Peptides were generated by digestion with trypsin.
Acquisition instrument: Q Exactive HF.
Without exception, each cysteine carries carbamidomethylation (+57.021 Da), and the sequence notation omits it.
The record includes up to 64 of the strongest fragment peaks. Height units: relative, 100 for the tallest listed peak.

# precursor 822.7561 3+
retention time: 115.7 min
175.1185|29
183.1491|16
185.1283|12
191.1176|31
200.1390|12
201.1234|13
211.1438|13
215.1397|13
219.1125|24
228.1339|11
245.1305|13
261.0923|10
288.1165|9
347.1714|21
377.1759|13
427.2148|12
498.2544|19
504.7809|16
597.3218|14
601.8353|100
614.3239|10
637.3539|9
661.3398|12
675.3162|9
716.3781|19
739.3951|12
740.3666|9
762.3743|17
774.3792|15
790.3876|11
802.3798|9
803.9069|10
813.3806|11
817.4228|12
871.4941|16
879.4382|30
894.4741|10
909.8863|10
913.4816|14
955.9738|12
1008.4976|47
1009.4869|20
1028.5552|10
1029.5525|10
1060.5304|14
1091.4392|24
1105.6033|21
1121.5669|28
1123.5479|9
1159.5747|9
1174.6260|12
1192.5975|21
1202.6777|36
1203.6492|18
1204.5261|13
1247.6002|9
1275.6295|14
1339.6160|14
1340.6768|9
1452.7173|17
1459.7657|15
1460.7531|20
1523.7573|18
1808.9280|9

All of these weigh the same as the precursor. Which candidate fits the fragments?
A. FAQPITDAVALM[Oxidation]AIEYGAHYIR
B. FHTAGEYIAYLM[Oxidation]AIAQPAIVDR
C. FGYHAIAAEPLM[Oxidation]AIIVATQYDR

The peptide is FAQPITDAVALM[Oxidation]AIEYGAHYIR (A).

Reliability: near certain
Identified fragments: 175.1185 = y1 | 191.1176 = a2 | 219.1125 = b2 | 288.1165 = internal TDA | 347.1714 = b3 | 427.2148 = internal PITD | 498.2544 = internal PITDA | 597.3218 = internal PITDAV | 716.3781 = y6 | 762.3743 = y13++ | 879.4382 = y7 | 1008.4976 = y8 | 1060.5304 = y19++ | 1121.5669 = y9 | 1192.5975 = y10 | 1339.6160 = y11 | 1452.7173 = y12 | 1459.7657 = y13-CH4SO | 1523.7573 = y13 | 1808.9280 = y16